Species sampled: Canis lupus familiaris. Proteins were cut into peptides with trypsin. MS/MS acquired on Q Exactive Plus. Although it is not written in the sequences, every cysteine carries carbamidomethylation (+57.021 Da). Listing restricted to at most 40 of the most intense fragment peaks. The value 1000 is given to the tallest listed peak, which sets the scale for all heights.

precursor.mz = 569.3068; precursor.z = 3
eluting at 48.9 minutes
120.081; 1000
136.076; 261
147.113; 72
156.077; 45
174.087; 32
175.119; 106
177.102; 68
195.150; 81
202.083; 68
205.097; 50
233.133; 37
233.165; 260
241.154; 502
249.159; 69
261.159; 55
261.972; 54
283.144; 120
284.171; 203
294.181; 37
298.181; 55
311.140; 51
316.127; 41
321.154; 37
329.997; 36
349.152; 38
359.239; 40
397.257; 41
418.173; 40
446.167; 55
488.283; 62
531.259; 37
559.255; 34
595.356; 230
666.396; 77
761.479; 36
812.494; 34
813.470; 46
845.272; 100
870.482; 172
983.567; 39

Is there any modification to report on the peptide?
Nope.

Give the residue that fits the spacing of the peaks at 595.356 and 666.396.
A residue mass of 71.037, that of alanine (A), matches the observed gap of 71.040.

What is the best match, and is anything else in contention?
FLNSGGFIGFAPTIHK, very high

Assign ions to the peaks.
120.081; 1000 [imm F]
136.076; 261 [?]
147.113; 72 [y1+]
156.077; 45 [?]
174.087; 32 [int NS-CO]
175.119; 106 [?]
177.102; 68 [int GF-CO]
195.150; 81 [?]
202.083; 68 [int NS]
205.097; 50 [int GF]
233.133; 37 [?]
233.165; 260 [a2+]
241.154; 502 [?]
249.159; 69 [?]
261.159; 55 [b2+]
261.972; 54 [?]
283.144; 120 [?]
284.171; 203 [y2+]
294.181; 37 [?]
298.181; 55 [y5++]
311.140; 51 [?]
316.127; 41 [int NSGG]
321.154; 37 [?]
329.997; 36 [?]
349.152; 38 [int SGGF]
359.239; 40 [?]
397.257; 41 [y3+]
418.173; 40 [?]
446.167; 55 [?]
488.283; 62 [?]
531.259; 37 [?]
559.255; 34 [b6-NH3+]
595.356; 230 [y5+]
666.396; 77 [y6+]
761.479; 36 [?]
812.494; 34 [?]
813.470; 46 [?]
845.272; 100 [?]
870.482; 172 [y8+]
983.567; 39 [y9+]